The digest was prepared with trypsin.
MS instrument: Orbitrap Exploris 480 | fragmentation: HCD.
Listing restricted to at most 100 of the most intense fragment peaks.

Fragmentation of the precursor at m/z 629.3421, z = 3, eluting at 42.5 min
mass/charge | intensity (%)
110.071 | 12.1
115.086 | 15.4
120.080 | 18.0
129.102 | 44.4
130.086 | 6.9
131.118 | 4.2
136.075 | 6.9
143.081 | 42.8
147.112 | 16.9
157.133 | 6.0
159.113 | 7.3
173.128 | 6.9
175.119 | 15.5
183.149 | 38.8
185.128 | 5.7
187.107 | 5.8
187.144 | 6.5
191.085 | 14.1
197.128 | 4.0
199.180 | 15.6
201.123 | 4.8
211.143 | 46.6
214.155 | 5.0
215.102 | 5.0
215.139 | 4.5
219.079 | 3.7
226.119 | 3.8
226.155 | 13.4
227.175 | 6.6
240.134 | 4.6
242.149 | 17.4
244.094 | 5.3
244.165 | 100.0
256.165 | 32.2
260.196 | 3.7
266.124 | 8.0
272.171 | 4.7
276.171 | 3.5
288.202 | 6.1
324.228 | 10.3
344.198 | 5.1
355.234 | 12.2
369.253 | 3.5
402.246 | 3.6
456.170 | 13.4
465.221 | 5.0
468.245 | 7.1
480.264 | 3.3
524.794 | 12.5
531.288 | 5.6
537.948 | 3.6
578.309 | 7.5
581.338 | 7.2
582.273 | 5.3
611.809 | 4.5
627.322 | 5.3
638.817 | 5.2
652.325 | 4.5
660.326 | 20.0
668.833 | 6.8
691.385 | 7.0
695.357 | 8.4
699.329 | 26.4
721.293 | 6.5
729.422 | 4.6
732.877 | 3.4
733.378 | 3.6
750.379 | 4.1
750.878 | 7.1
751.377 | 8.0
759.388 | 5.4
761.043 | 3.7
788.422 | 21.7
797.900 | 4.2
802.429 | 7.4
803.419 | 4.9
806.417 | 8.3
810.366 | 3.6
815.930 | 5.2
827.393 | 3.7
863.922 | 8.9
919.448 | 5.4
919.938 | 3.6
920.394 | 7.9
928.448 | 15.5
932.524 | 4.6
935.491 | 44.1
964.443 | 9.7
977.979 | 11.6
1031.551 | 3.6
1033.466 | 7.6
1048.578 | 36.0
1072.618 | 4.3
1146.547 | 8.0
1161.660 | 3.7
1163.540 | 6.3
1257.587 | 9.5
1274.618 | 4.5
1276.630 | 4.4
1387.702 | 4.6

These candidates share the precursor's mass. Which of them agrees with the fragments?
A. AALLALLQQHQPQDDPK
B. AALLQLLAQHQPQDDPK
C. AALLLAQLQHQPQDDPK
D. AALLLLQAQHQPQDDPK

Candidate B.

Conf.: 0.99
Explained peaks:
ion	m/z
y2	244.17
y1-H2O	129.10
b2	143.08
b3	256.17
y6	699.33
y1	147.11
a2	115.09
int(PQDD)	456.17
y2-H2O	226.16
int(LLQ)	355.23
immonium H	110.07
y8	964.44
y12 2+	695.36
y13-NH3 2+ iso1	751.38
y13-NH3 2+	750.88
y1-NH3	130.09
y10	1163.54
y13 2+	759.39
y10 2+	582.27
y11 2+	638.82
y14 2+	815.93
int(AQHQ)	465.22
y11	1276.63
y13-H2O 2+	750.38
y7	827.39
y7-NH3	810.37
b4	369.25